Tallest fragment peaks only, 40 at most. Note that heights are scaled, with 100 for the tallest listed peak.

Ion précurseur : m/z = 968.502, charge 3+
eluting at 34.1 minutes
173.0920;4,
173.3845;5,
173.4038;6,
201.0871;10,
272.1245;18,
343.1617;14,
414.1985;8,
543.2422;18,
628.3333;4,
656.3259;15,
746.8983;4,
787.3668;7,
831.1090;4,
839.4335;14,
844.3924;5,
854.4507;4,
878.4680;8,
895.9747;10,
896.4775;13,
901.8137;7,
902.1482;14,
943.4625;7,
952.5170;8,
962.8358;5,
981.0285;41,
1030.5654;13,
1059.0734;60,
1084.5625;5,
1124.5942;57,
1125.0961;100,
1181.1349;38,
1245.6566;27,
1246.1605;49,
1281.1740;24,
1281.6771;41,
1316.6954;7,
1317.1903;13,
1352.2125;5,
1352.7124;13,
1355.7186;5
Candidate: AEAAAEIMGVGLLGQHGTIHETEIASVAK
Match confidence: very high, 99%
PTMs: none; Elemental formula: C125H207N35O42S; Calculated monoisotopic mass: 2902.4859 Da; Bonds covered: 15 of 28; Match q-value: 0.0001; Protein: D-alanyl-D-alanine carboxypeptidase (FEAC_08450, A0A0D8FWD0); Location: 80-108
Fragment ions: 173.0920 = a2; 201.0871 = b2; 272.1245 = b3; 343.1617 = b4; 414.1985 = b5; 543.2422 = b6; 628.3333 = a7; 656.3259 = b7; 746.8983 = y14²⁺; 787.3668 = b8; 839.4335 = y16²⁺; 844.3924 = b9; 895.9747 = y17²⁺; 896.4775 = y17²⁺+i; 901.8137 = y27³⁺; 902.1482 = y27³⁺+i; 943.4625 = b10; 952.5170 = y18²⁺; 962.8358 = precursor-NH3³⁺; 981.0285 = y19²⁺; 1030.5654 = y20²⁺; 1059.0734 = y21²⁺; 1084.5625 = y10; 1124.5942 = y22²⁺; 1125.0961 = y22²⁺+i; 1181.1349 = y23²⁺; 1245.6566 = y24²⁺; 1246.1605 = y24²⁺+i; 1281.1740 = y25²⁺; 1281.6771 = y12-NH3; 1316.6954 = y26²⁺; 1317.1903 = y26²⁺+i; 1352.2125 = y27²⁺; 1352.7124 = y27²⁺+i; 1355.7186 = y13

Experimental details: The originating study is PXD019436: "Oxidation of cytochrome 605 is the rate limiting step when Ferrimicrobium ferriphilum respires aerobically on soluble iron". Sample origin: Ferrimicrobium acidiphilum DSM 19497. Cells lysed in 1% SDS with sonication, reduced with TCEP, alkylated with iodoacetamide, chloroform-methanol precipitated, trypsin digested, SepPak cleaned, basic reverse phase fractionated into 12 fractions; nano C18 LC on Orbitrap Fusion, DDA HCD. Sample details: run type: fraction series; strain: DSM 19497; material: cells; fraction: basic reverse phase fraction 11. Peptides were produced with trypsin as the protease. The peptide ions were fragmented by HCD; the mass spectrometer was Orbitrap Fusion.